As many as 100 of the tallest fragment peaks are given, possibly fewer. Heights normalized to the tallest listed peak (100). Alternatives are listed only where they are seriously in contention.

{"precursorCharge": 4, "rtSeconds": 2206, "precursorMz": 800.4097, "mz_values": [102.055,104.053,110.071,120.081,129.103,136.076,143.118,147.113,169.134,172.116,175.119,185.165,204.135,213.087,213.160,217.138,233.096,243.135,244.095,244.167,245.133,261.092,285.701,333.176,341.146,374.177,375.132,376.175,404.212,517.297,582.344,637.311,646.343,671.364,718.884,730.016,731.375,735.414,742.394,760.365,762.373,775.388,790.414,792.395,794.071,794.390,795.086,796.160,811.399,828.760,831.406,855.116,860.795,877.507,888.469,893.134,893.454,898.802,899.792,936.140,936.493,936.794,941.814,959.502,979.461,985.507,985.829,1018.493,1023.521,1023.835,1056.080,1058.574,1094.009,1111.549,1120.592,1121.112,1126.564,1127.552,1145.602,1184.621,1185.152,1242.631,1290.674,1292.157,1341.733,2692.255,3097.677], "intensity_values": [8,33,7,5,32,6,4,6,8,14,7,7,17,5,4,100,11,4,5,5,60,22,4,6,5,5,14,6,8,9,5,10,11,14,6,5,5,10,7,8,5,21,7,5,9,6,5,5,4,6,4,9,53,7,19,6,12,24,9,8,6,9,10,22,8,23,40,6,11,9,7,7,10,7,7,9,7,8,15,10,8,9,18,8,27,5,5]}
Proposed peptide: MLMENPDQEELDKGVKPVSVALEEIAEGK
Estimated confidence: very high
Chemical formula: C137H228N34O49S2 | Precursor error: +8.2 ppm | Explained intensity: 65% | Cleavages seen: 21 of 28 | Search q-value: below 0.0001 | Neutral mass: 3197.610 Da | Residues the ladder does not order: M1-L2, P6-D7, E10-D12, K13-V15, P17-V18
Assigned peaks:
a2: 217.14
b2: 245.13
y24^3: 860.80
immonium M: 104.05
y1-H2O: 129.10
y13: 1341.73
y25^3: 898.80
y27^3: 985.51
y9: 959.50
ME internal: 261.09
y7: 775.39
y8: 888.47
y24^2: 1290.67
y2: 204.14
y11: 1145.60
MEN internal: 375.13
y13^2: 671.36
y6: 646.34
ME-CO internal: 233.10
y22^2: 1184.62
y26^3: 941.81
y14^2: 735.41
y5: 517.30
immonium E: 102.06
y4: 404.21
y20^2: 1056.08
y21^2: 1120.59
y10: 1058.57
b20-H2O^2: 1111.55
y17^2: 877.51
b3: 376.18
y1: 147.11
y3: 333.18
b18-H2O^2: 1018.49
LME internal: 374.18
ENP internal: 341.15
EN internal: 244.10
PD internal: 213.09
parent-NH3^4: 796.16
EL internal: 243.14

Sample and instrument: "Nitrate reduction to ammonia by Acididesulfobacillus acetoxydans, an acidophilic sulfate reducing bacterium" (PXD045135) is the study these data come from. Organism of origin: Acididesulfobacillus acetoxydans. Sample details: strain: DSM 29876; material: cells; medium: anoxic basal medium with glycerol and yeast extract; time: mid-exponential phase; treatment: nitrate as electron acceptor (20 mM nitrate). The peptides come from proteins digested with trypsin. MS/MS on Orbitrap Exploris 480, fragmentation by HCD.